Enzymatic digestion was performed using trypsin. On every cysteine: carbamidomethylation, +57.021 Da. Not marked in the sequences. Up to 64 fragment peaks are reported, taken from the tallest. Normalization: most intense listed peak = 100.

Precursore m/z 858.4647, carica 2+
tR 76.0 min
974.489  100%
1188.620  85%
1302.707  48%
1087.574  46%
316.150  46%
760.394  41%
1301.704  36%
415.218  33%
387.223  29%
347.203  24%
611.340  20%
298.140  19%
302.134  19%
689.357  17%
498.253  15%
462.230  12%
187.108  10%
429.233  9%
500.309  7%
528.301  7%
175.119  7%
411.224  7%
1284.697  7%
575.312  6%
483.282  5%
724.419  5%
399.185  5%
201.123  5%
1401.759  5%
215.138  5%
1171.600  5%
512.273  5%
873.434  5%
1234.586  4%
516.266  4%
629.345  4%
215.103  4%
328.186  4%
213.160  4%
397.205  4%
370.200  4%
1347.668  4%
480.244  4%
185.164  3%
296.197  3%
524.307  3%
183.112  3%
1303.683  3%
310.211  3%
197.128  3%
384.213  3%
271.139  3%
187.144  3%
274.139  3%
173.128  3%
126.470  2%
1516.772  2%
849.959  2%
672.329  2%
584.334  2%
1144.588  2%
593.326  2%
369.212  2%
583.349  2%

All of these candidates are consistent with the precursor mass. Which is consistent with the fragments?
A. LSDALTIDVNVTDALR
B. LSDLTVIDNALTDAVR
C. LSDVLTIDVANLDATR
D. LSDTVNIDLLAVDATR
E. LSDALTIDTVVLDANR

Best fit: C
Per candidate, the matched b and y ions number 4 for A, 7 for B, 15 for C, 6 for D and 3 for E.

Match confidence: secure
Matched peaks:
- y1, 175.119
- y3, 347.203
- y4, 462.230
- y5, 575.312
- y6, 689.357
- y7, 760.394
- y9, 974.489
- y10, 1087.574
- y11, 1188.620
- y12, 1301.704
- b2, 201.123
- b3, 316.150
- b4, 415.218
- b5, 528.301
- b6, 629.345
- y6-NH3, 672.329
- y11-NH3, 1171.600
- b2-H2O, 183.112
- b3-H2O, 298.140
- b4-H2O, 397.205
- b6-H2O, 611.340
- b7-H2O, 724.419
- a2, 173.128
- a4, 387.223
- a5, 500.309
- VL-CO internal, 185.164
- DV-CO internal, 187.108
- LT-CO internal, 187.144
- LT-H2O internal, 197.128
- VL internal, 213.160
- DV internal, 215.103
- LT internal, 215.138
- SDV internal, 302.134
- DVL internal, 328.186
- DVLT internal, 429.233
- y12 M+1, 1302.707